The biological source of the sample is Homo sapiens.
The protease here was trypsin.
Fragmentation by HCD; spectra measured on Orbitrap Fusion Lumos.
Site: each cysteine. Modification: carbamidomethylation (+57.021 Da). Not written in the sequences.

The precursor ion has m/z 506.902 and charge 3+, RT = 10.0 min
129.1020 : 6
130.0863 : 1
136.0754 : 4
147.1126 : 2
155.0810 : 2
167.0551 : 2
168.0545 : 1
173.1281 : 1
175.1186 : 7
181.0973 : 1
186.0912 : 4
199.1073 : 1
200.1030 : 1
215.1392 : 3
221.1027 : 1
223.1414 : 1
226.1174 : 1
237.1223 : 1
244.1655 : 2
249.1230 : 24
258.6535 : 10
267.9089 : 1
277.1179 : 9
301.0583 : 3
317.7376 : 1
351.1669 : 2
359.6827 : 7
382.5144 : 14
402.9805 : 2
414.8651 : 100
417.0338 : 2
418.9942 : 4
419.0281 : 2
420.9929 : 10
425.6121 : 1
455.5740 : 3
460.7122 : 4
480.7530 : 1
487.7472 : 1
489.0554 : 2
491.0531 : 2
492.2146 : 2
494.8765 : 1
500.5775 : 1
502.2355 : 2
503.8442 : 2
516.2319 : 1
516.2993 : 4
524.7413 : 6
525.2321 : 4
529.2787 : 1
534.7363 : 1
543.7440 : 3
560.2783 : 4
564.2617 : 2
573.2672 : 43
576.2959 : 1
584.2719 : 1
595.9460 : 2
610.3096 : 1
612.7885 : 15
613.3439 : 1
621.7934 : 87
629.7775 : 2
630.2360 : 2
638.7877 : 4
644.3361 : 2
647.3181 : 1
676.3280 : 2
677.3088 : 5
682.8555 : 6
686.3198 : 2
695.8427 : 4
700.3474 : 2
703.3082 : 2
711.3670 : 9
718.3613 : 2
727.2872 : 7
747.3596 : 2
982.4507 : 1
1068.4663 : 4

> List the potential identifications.
FEPPQSDSDGQRR - 99%

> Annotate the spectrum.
[(175.1186, "y1"), (226.1174, "int. PQ"), (249.1230, "a2"), (258.6535, "y4(2+)"), (277.1179, "b2"), (351.1669, "y6-NH3(2+)"), (359.6827, "y6(2+)"), (382.5144, "y10(3+)"), (414.8651, "y11(3+)"), (460.7122, "y8(2+)"), (516.2319, "y9-NH3(2+)"), (516.2993, "y4"), (524.7413, "y9(2+)"), (525.2321, "int. PPQSD"), (564.2617, "y10-H2O(2+)"), (573.2672, "y10(2+)"), (612.7885, "y11-H2O(2+)"), (621.7934, "y11(2+)"), (630.2360, "int. PQSDSD"), (677.3088, "y12-H2O(2+)"), (686.3198, "b6"), (700.3474, "y6-H2O"), (718.3613, "y6")]